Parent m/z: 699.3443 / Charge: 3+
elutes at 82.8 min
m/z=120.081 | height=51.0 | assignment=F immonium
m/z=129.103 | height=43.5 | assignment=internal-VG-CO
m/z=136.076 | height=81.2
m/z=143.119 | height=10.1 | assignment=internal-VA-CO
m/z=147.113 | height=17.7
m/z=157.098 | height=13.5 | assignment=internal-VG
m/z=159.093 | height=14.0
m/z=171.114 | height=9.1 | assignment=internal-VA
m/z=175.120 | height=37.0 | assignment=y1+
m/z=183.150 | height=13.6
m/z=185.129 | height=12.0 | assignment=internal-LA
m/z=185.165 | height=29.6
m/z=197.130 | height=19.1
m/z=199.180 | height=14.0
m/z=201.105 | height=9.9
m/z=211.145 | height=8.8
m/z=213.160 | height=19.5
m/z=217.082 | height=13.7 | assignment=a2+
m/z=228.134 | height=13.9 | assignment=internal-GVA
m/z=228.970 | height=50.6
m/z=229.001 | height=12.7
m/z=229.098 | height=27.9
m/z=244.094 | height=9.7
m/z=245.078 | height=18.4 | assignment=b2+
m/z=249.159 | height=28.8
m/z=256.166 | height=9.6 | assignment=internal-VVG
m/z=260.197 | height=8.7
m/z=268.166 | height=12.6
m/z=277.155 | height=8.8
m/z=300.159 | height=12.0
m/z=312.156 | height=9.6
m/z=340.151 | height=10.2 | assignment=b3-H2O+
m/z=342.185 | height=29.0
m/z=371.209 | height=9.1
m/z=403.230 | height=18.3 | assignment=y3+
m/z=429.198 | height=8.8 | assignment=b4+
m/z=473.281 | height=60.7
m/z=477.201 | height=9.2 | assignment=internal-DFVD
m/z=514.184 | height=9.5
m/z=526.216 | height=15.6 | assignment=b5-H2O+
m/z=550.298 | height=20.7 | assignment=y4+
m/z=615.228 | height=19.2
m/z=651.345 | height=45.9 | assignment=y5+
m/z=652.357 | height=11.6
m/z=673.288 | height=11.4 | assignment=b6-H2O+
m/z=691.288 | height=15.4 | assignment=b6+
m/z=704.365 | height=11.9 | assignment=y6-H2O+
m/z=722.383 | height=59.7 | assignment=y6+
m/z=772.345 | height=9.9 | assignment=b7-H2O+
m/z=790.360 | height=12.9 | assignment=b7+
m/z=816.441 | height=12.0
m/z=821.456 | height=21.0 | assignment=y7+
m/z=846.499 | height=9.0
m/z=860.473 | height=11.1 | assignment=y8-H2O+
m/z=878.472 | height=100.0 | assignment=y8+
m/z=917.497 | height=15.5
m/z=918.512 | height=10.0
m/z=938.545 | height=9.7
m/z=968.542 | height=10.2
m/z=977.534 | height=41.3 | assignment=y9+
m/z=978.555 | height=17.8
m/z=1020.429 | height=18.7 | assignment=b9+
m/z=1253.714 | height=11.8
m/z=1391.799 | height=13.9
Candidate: EDLADFVDDVVGVATFLDR [99%]
Modifications: none; Chemical formula: C93H142N22O33; Precursor mass error: +0.1 ppm; Measured neutral mass: 2095.011 Da; Order not fixed by the main ion series: E1-D2, L3-A4, D5-F6, L17-D18

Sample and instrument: Experimental condition: organism: Metallosphaera javensis; material: whole cells; treatment: none (host monoculture). Digestion protease: trypsin. Fragment spectra were generated by HCD and measured on Orbitrap Exploris 480.